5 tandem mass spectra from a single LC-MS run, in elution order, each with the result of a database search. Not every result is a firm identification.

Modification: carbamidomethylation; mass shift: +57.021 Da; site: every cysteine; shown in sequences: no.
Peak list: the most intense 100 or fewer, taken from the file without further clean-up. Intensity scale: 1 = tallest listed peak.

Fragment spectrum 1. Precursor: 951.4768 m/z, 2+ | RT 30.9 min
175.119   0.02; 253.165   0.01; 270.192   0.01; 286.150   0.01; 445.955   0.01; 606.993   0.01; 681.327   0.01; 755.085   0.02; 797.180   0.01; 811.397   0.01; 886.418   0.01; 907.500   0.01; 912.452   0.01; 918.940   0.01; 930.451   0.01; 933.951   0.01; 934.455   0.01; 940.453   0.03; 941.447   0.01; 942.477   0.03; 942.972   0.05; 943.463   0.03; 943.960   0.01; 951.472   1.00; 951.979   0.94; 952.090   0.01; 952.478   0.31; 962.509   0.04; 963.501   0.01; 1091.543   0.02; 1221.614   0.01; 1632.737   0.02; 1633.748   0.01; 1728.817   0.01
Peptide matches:
1. LRGPSGGGEEPALSQYQR (prob. 90%)
Annotated peaks: 175.119 y1, 253.165 b2-17, 270.192 b2, 286.150 y2-17, 681.327 y5, 811.397 b9, 886.418 y17-17^2, 912.452 a10, 940.453 b10, 942.477 precursor-18^2, 942.972 precursor-17^2, 951.472 precursor^2, 951.979 precursor^2+i, 952.478 precursor^2+2i, 962.509 y8, 1091.543 y9, 1221.614 b13, 1632.737 y16, 1633.748 y16+i

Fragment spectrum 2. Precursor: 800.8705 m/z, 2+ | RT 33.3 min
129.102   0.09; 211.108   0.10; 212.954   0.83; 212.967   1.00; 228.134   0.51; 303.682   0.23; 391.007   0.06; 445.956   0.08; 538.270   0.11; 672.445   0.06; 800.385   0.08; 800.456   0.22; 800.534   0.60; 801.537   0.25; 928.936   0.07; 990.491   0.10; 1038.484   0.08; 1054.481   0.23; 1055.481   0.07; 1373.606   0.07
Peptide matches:
1. VQMTSPSSTGSPM[+15.9949]FK (prob. 60%)
Annotated peaks: 129.102 y1-18, 211.108 b2-17, 228.134 b2, 538.270 y4, 990.491 y10-64, 1054.481 y10, 1055.481 y10+i, 1373.606 y13

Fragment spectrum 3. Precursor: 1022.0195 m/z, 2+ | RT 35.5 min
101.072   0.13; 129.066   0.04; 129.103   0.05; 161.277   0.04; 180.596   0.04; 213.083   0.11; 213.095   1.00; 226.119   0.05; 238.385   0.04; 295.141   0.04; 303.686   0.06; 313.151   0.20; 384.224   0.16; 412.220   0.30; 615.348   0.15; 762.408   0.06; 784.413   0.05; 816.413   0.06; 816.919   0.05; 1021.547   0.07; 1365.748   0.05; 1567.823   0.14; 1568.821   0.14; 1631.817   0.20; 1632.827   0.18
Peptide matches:
1. SPQVPAAQQM[+15.9949]LNFPEKNK (prob. 60%)
Annotated peaks: 101.072 imm(Q), 129.103 y1-18, 295.141 b3-18, 313.151 b3, 384.224 a4, 412.220 b4, 615.348 y5, 762.408 y6, 784.413 y14-64^2, 816.413 y14^2, 816.919 y14^2+i, 1567.823 y14-64, 1568.821 y14-64+i, 1631.817 y14, 1632.827 y14+i

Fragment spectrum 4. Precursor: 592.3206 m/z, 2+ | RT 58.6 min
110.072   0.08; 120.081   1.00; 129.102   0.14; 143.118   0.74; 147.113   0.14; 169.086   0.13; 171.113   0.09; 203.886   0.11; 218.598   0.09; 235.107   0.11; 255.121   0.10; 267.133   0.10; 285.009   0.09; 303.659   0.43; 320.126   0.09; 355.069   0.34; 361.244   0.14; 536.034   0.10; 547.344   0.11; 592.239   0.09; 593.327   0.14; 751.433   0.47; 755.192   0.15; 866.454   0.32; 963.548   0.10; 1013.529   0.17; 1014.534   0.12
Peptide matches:
1. LGFETQVYVK (prob. 90%)
Annotated peaks: 120.081 imm(F), 129.102 y1-18, 143.118 a2, 147.113 y1, 171.113 b2, 866.454 y7, 1013.529 y8, 1014.534 y8+i

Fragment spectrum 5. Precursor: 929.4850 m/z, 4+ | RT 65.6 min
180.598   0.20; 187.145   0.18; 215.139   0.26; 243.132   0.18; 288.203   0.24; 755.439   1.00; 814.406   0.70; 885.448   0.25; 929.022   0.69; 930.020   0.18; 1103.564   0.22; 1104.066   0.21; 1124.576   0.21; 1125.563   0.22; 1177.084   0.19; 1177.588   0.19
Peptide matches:
1. TLLEGPDPAELLLM[+15.9949]GSYLGKPGPPQPAAAPEGQDLR (prob. 60%)
Annotated peaks: 187.145 a2, 215.139 b2, 243.132 internal LE, 288.203 y2, 814.406 y7, 885.448 y8, 1103.564 y22^2, 1104.066 y22^2+i, 1124.576 y11, 1177.084 y23^2, 1177.588 y23^2+i

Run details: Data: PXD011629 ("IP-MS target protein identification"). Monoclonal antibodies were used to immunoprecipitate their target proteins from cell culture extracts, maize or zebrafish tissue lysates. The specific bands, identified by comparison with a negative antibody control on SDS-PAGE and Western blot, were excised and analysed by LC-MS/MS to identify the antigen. Recorded for this sample: material: SDS-PAGE gel band of immunoprecipitate; treatment: immunoprecipitation with monoclonal antibody; extract: antibody pull-down, in-gel digest. Protein digestion was performed with trypsin. Fragmentation technique: HCD.